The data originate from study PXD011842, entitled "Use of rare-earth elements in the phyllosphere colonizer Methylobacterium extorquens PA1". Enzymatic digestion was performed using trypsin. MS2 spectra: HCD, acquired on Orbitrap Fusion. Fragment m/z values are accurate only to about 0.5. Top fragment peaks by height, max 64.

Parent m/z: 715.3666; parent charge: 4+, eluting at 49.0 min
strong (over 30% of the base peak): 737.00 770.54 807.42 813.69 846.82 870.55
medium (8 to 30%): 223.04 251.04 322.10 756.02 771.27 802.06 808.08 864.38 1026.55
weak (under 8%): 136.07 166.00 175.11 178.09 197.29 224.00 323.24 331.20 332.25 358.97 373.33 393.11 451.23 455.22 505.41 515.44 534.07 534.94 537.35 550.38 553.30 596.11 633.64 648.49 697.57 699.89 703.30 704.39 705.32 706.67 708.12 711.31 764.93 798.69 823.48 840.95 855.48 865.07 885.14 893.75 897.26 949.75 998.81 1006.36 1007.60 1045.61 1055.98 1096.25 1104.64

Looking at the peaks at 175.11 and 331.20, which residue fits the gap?
The gap amounts to 156.09; the matching residue is arginine (R) at residue mass 156.10.

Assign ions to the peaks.
y(1) = 175.11, y(2) = 331.20, y(12)^2 = 771.27, y(14)^2 = 885.14, y(18)^2 = 1104.64, y(18)^3 = 737.00, y(19)^3 = 770.54, y(20)^3 = 813.69, y(21)^3 = 846.82, y(22)^3 = 870.55, b(2) = 251.04, b(3) = 322.10, b(5) = 550.38, y(22)-H2O^3 = 864.38, a(2) = 223.04, Imm-Y = 136.07

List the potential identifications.
SYAVETPVNEQVNLREENVQVERR
Confidence: very strong

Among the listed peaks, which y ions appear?
y1, y2, y12, y14, y18, y19, y20, y21 and y22.

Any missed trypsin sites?
2: after R15 and R23.

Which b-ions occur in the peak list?
b2, b3 and b5.

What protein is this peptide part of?
YsnF/AvaK domain-containing protein (KEC54_21560, A0AAX3WEJ3), residues 189 to 212; the same sequence is also encoded elsewhere (other genes: 2).